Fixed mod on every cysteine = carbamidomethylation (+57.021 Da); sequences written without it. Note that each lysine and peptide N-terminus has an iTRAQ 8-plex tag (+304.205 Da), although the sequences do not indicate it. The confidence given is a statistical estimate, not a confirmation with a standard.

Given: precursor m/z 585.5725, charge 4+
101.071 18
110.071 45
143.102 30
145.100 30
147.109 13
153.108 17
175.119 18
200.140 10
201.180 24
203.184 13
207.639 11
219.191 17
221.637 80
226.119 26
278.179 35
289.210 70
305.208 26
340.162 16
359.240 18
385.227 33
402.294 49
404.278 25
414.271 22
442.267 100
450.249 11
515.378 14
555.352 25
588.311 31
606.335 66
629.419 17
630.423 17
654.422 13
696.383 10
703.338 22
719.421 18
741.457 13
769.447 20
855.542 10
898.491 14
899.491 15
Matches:
1. VSDLTQAANKN(deam)NDALR - high
Precursor error: -4.0 ppm
Intensity explained: 21%
Cleavages seen: 8 of 15
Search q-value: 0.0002
Precursor neutral mass: 2338.261 Da
Residues the ladder does not order: S2-D3, T5-Q6, A7-K10, N12-D13, A14-L15
Marked peaks: 101.071 Q immonium | 175.119 y1 | 359.240 y3 | 404.278 b1 | 588.311 y5 | 606.335 b3 | 696.383 y10++ | 703.338 y6 | 719.421 b4

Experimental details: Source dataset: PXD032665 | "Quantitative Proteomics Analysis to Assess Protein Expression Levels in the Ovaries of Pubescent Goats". organism=Capra hircus. The sample: strain: Anhui white goat; material: ovary; itraq mix: prepubertal and pubertal ovaries. The proteins had been digested by trypsin. Acquisition was done on Q Exactive HF.